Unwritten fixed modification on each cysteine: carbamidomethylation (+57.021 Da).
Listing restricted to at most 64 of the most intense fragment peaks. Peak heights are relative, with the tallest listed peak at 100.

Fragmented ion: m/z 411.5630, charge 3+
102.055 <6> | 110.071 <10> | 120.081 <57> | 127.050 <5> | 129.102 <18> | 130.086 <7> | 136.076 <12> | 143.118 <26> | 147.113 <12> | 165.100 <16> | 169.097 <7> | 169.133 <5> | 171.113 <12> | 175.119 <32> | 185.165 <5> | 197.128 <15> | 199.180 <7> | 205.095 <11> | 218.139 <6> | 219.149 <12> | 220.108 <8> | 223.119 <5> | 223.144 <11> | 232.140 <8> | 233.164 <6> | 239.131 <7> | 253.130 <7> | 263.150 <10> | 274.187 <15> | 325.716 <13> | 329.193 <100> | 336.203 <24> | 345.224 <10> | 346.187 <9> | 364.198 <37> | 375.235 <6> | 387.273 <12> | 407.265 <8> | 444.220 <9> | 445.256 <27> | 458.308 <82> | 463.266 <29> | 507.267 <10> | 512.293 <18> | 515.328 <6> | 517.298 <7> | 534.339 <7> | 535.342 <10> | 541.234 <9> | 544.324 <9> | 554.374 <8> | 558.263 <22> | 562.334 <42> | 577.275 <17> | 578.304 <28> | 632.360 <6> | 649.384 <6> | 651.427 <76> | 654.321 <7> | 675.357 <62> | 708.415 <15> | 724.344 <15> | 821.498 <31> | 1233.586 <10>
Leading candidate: [Delta:H(2)C(2)]-VHTVVLNDPGR - probable, 90%
Mods: an acetaldehyde adduct on the N-terminus | Monoisotopic mass: 1231.6673 Da | Precursor error: -0.1 ppm | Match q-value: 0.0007 | Protein match: Photosystem II CP47 reaction center protein (psbB, Q3C1K3) | Location: 8-18 | Neutral mass: 1231.667 Da | Order not fixed by the main ion series: V1-H2
Matched peaks:
110.071  immonium H
165.100  y3²⁺
175.119  y1
232.140  y2
263.150  b2
329.193  y3
336.203  a3
346.187  b3-H2O
364.198  b3
444.220  y4
445.256  b4-H2O
463.266  b4
534.339  a5
541.234  y5-NH3
544.324  b5-H2O
558.263  y5
562.334  b5
654.321  y6-NH3

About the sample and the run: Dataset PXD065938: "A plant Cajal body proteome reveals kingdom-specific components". The biological material was derived from Nicotiana benthamiana. Experimental condition: material: leaf nuclear fractions and isolated Cajal bodies; extract: fluorescence-activated sorted nuclei and particles, crosslink reversed; method: label-free, Orbitrap Exploris 480, top20 HCD; pooled peak list. Digestion: trypsin. Note that fragments of known charge are reported as if singly charged.